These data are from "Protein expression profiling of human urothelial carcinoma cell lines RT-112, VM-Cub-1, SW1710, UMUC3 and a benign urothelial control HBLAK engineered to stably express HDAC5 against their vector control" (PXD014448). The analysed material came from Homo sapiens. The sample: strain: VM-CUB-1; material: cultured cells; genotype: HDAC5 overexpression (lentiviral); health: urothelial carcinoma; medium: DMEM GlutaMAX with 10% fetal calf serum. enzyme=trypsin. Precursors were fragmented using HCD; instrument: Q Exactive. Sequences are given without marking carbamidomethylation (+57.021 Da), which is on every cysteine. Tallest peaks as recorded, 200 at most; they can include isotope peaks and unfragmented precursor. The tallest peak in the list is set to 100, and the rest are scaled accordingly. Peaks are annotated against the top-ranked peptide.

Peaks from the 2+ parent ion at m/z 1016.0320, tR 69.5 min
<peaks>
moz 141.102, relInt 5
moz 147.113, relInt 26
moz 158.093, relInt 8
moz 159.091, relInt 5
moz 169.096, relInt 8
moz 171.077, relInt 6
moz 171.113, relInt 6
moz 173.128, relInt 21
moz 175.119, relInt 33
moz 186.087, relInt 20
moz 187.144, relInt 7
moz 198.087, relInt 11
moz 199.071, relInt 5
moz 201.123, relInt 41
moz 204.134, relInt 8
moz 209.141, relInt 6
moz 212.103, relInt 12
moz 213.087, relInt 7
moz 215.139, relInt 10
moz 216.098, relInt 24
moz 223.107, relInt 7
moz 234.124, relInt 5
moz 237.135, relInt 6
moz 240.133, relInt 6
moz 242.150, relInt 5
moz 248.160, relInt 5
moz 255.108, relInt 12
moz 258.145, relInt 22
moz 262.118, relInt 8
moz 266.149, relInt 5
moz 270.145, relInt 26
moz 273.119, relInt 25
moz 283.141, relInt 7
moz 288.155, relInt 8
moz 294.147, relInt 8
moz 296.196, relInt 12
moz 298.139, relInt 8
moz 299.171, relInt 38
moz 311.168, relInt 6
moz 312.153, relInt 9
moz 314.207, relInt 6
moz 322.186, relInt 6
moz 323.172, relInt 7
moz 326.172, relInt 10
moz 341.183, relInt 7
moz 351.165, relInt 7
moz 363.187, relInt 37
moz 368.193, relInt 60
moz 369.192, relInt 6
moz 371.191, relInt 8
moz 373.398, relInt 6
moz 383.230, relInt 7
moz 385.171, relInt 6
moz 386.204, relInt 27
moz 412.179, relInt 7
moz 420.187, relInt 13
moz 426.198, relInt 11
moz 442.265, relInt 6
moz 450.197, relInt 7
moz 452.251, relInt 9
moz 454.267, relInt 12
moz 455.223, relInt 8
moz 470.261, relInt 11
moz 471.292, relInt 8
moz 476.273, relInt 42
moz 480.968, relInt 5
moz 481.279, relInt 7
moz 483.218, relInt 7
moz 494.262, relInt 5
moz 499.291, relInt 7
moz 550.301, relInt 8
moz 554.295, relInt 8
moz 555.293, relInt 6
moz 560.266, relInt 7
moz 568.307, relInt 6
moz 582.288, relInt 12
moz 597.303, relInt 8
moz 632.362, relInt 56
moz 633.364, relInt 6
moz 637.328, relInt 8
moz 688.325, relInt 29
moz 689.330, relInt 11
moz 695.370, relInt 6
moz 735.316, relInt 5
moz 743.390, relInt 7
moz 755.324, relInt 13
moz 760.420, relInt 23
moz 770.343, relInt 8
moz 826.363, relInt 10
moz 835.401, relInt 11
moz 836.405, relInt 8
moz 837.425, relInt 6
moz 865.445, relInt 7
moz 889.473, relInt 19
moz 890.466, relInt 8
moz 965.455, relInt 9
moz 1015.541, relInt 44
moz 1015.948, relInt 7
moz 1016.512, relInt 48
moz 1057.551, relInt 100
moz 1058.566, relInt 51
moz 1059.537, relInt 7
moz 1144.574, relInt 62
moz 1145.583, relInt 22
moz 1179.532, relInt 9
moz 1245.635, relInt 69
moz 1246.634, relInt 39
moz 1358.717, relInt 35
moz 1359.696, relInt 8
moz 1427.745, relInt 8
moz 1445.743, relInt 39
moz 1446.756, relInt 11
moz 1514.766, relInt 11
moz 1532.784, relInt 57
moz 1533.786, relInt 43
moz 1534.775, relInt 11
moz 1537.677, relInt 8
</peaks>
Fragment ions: 147.113 y1, 363.187 y3, 476.273 y4, 632.362 y6, 760.420 y7, 889.473 y8, 1057.551 y10, 1144.574 y11, 1245.635 y12, 1358.717 y13, 1445.743 y14, 1532.784 y15, 171.113 b2, 299.171 b3, 386.204 b4, 499.291 b5, 258.145 y2-H2O, 743.390 y7-NH3, 1427.745 y14-H2O, 1514.766 y15-H2O, 368.193 b4-H2O, 481.279 b5-H2O, 568.307 b6-H2O, 471.292 a5, 141.102 int PA-CO, 158.093 int GQ-CO, 169.096 int PA, 173.128 int SL-CO, 186.087 int GQ, 187.144 int LT-CO, 198.087 int QS-H2O, 201.123 int SL, 215.139 int LT, 216.098 int QS, 255.108 int GQS-H2O, 270.145 int SLS-H2O, 273.119 int GQS, 288.155 int SLS, 298.139 int PAE, 385.171 int SPAE, 426.198 int PAEQ, 483.218 int PAEQG, 582.288 int PAEQGV, 633.364 y6 isotope, 1145.583 y11 isotope, 1246.634 y12 isotope, 1446.756 y14 isotope, 1533.786 y15 isotope
First choice: IGQSLSSLTSPAEQGVLSEK 0.99
Mods: none
Chemical formula: C86H147N23O33
Calculated mass: 2030.0532 Da
Precursor error: -1.8 ppm
Bonds covered: 15 of 19
Observed mass: 2030.049 Da
Stretches of unproven order: I1-G2, P11-A12, G15-V16, S18-E19